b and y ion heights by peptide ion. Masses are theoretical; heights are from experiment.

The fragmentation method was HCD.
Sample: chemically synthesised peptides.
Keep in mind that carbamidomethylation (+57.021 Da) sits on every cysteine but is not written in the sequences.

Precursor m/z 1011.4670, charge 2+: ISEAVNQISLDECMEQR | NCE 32
175.1190 [13] = y1+
201.1234 [11] = b2+
303.1775 [21] = y2+
330.1660 [12] = b3+
401.2031 [28] = b4+
432.2201 [7] = y3+
500.2715 [8] = b5+
563.2606 [6] = y4+
614.3144 [5] = b6+
723.2913 [15] = y5+
742.3730 [11] = b7+
852.3339 [30] = y6+
855.4570 [3] = b8+
967.3608 [29] = y7+
1080.4448 [18] = y8+
1167.4769 [100] = y9+
1280.5609 [38] = y10+
1408.6195 [14] = y11+
1459.6733 [1] = b13+
1522.6625 [36] = y12+
1621.7308 [7] = y13+
1692.7679 [2] = y14+

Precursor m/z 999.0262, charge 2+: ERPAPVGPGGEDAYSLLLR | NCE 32
175.1190 [64] = y1+
286.1510 [47] = b2+
288.2030 [5] = y2+
401.2871 [6] = y3+
454.2408 [13] = b4+
514.3712 [5] = y4+
581.7780 [5] = b12++
601.4032 [6] = y5+
617.2966 [16] = b13++
645.8381 [7] = y12++
650.3621 [14] = b6+
674.3488 [13] = y13++
698.8282 [8] = b14++
707.3835 [9] = b7+
742.3442 [19] = b15++
764.4665 [6] = y6+
772.4094 [34] = y15++
798.8863 [8] = b16++
807.9279 [6] = y16++
835.5036 [100] = y7+
855.4283 [5] = b17++
856.4543 [15] = y17++
861.4577 [3] = b9+
934.5049 [76] = y18++
950.5306 [18] = y8+
1047.5217 [12] = b11+
1079.5731 [4] = y9+
1136.5946 [7] = y10+
1162.5487 [76] = b12+
1193.6161 [9] = y11+
1233.5858 [7] = b13+
1290.6688 [25] = y12+
1347.6903 [39] = y13+
1396.6492 [5] = b14+
1446.7587 [5] = y14+
1483.6812 [9] = b15+
1543.8115 [30] = y15+
1596.7653 [10] = b16+
1614.8486 [4] = y16+
1709.8494 [8] = b17+
1711.9014 [46] = y17+
1822.9333 [16] = b18+

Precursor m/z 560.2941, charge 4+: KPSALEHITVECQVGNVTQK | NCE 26
147.1128 [4] = y1+
226.1550 [2] = b2+
275.1714 [3] = y2+
323.6796 [2] = y6++
373.2138 [3] = y7++
376.2191 [9] = y3+
382.2085 [3] = b7++
402.5557 [3] = b11+++
438.7505 [3] = b8++
455.8992 [6] = b12+++
475.2875 [5] = y4+
489.2744 [7] = b9++
498.5854 [2] = b13+++
531.6082 [2] = b14+++
538.8086 [14] = b10++
589.3304 [11] = y5+
603.3299 [66] = b11++
621.6525 [2] = b17+++
646.3519 [100] = y6+
683.3452 [25] = b12++
738.3798 [2] = y13++
745.4203 [25] = y7+
747.3745 [39] = b13++
763.4097 [2] = b7+
796.9087 [3] = b14++
825.4194 [1] = b15++
873.4789 [3] = y8+
876.4938 [3] = b8+
882.4409 [2] = b16++
977.5414 [1] = b9+
1076.6099 [1] = b10+
1205.6525 [1] = b11+

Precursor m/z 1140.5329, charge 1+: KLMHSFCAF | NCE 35
242.1863 [3] = b2+
373.2268 [10] = b3+
397.1540 [10] = y3+
510.2857 [100] = b4+
544.2224 [4] = y4+
597.3177 [41] = b5+
631.2545 [3] = y5+
744.3862 [29] = b6+
768.3134 [65] = y6+
899.3539 [20] = y7+
904.4168 [23] = b7+
975.4539 [32] = b8+
1012.4379 [7] = y8+